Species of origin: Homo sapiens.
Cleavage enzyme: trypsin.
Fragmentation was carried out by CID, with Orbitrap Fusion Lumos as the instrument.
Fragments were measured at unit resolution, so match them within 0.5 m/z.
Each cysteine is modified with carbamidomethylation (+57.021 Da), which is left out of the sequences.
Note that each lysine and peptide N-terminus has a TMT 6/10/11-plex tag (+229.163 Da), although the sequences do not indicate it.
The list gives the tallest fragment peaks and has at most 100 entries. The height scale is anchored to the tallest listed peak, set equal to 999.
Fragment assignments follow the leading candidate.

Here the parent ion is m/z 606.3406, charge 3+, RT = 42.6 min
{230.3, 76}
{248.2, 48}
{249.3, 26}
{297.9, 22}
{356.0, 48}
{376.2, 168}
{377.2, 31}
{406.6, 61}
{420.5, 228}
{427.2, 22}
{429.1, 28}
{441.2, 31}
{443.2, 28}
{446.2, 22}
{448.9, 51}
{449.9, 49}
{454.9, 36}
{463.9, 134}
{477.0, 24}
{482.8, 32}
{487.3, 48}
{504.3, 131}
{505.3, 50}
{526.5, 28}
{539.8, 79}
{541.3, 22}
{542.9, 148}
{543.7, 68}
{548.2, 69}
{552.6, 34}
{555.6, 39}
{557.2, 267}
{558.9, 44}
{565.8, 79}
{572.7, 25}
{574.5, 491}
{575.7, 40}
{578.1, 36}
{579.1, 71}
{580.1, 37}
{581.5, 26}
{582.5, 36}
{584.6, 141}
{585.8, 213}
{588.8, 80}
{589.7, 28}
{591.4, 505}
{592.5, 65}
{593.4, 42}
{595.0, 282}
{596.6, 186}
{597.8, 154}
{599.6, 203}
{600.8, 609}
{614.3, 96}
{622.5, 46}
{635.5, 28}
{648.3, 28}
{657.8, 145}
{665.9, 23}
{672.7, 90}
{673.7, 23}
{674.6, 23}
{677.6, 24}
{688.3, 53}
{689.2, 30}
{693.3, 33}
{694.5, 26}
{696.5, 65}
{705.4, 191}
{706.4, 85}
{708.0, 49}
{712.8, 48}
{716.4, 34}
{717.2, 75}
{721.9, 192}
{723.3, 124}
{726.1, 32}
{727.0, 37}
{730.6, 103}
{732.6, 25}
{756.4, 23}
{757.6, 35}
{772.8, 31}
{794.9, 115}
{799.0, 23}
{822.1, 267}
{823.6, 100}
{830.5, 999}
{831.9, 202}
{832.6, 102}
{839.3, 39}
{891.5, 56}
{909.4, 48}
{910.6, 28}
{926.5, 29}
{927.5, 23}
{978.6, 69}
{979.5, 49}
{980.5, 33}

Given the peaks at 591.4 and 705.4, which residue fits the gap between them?
Peak-to-peak difference 114.0; matches asparagine (N), residue mass 114.0.

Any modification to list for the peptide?
No reportable modification.

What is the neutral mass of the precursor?
The neutral mass is 1816.000 Da, from (m/z − 1.00728) × 3.

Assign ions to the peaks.
y1 +K = 376.2, y2 +Q = 504.3, y3 +S = 591.4, y4 +N = 705.4, y5 +W = 891.5, y6 +S = 978.6, b2 +GR = 443.2, b6++ = 420.5, b7 +S = 926.5, b7++ = 463.9, b8++ +W = 557.2, b9++ +N = 614.3, b10++ +S = 657.8, b11++ +Q = 721.9, precursor-H2O+++ = 600.8, y1 M+1 = 377.2, y2 M+1 = 505.3, y3 M+1 = 592.5, y4 M+1 = 706.4, y6 M+1 = 979.5

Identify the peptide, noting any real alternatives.
GRPVAESWNSQK (99%)

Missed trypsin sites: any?
None were missed.